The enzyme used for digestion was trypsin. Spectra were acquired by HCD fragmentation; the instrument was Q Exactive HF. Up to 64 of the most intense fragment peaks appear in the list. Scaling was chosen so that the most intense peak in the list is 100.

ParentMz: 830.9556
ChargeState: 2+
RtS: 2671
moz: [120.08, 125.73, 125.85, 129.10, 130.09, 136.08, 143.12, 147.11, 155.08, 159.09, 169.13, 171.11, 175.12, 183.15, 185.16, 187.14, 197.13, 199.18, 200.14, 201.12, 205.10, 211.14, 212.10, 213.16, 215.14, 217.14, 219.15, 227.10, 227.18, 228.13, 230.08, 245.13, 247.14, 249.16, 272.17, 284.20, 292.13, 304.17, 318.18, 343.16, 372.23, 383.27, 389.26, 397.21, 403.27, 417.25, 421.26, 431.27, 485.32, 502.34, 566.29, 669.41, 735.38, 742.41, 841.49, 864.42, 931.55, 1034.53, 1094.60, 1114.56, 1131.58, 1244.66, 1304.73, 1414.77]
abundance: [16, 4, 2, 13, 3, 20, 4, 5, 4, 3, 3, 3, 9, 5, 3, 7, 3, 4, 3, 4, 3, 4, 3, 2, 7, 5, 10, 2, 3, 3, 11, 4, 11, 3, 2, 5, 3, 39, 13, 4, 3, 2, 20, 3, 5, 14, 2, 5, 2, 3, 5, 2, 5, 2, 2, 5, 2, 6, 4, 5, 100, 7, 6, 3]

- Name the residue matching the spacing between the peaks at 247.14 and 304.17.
  Gap: 57.03 | Match: glycine (G) | Residue mass: 57.02

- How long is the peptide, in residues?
  Residue count: 15.

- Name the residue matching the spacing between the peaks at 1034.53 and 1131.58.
  The gap equals 97.05 and corresponds to proline (P), which has a residue mass of 97.05.

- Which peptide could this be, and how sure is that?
  VFGLIPGLENAEFVR (99%)

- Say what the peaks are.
  m/z 175.12: y1
m/z 421.26: y3
m/z 735.38: y6
m/z 864.42: y7
m/z 1034.53: y9
m/z 1131.58: y10
m/z 566.29: y10^2
m/z 1244.66: y11
m/z 1414.77: y13
m/z 247.14: b2
m/z 304.17: b3
m/z 417.25: b4
m/z 1114.56: y10-NH3
m/z 1094.60: b11-NH3
m/z 219.15: a2
m/z 389.26: a4
m/z 143.12: int(GL-CO)
m/z 155.08: int(PG)
m/z 171.11: int(GL)
m/z 183.15: int(IP-CO)
m/z 199.18: int(LI-CO)
m/z 205.10: int(FG)
m/z 211.14: int(IP)
m/z 227.18: int(LI)
m/z 284.20: int(GLI)
m/z 318.18: int(FGL)
m/z 397.21: int(PGLE)
m/z 431.27: int(FGLI)
m/z 120.08: immonium F

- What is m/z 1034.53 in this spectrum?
  Peak m/z 1034.53 -> y9: the last 9 residues (GLENAEFVR), charge 1+.

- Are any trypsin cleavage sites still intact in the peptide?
  None were missed.